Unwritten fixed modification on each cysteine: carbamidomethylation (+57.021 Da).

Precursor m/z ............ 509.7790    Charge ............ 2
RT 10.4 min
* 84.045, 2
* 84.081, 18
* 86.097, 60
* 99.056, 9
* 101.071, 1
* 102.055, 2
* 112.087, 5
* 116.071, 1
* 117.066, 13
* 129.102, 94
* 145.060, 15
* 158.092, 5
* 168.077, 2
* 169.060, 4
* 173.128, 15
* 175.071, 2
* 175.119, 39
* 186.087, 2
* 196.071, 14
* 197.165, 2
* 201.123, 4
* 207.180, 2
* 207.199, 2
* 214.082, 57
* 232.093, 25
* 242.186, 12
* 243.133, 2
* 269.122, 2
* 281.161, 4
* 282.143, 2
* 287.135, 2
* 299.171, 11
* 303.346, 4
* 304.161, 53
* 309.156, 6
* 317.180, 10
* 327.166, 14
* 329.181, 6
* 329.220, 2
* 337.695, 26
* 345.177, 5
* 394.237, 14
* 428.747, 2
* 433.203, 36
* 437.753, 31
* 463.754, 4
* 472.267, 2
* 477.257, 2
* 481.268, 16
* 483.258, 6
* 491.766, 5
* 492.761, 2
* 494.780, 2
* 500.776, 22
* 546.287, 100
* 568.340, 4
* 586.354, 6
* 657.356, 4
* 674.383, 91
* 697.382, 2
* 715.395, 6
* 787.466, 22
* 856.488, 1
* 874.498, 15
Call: GSSLKIEER
Estimated confidence: 99%
Error: -2.0 ppm
Matched intensity: 81%
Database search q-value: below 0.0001
Source protein: Caldesmon (CALD1, Q05682)
Protein positions: 641-649
Protein's organism: Homo sapiens
Neutral mass: 1017.543 Da
Order not shown by the fragments: none
Peak annotations:
84.05,imm. E-18
84.08,imm. K-17
86.10,imm. L/I
102.06,imm. E
112.09,imm. R-17
117.07,a2
145.06,b2
158.09,y1-17
173.13,int(SL-28)
175.07,int(SS)
175.12,y1
201.12,int(SL)
214.08,b3-18
232.09,b3
242.19,int(LK)
243.13,int(IE)
287.14,y2-17
304.16,y2
317.18,a4
327.17,b4-18
329.18,y5-17^2+
329.22,int(SLK)
337.70,y5^2+
345.18,b4
394.24,y6^2+
428.75,y7-18^2+
433.20,y3
437.75,y7^2+
472.27,y8-18^2+
481.27,y8^2+
500.78,precursor-18^2+
546.29,y4
568.34,b6-18
586.35,b6
657.36,y5-17
674.38,y5
697.38,b7-18
715.40,b7
787.47,y6
856.49,y7-18
874.50,y7

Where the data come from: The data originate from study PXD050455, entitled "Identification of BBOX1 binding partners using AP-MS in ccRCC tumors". The sample under study is from Homo sapiens. The sample: material: cell-derived xenograft tumor; extract: HA-agarose immunoprecipitate, tryptic digest. The protein sample was treated with trypsin for digestion. The measurements used Q Exactive HF as the mass spectrometer and HCD for fragmentation.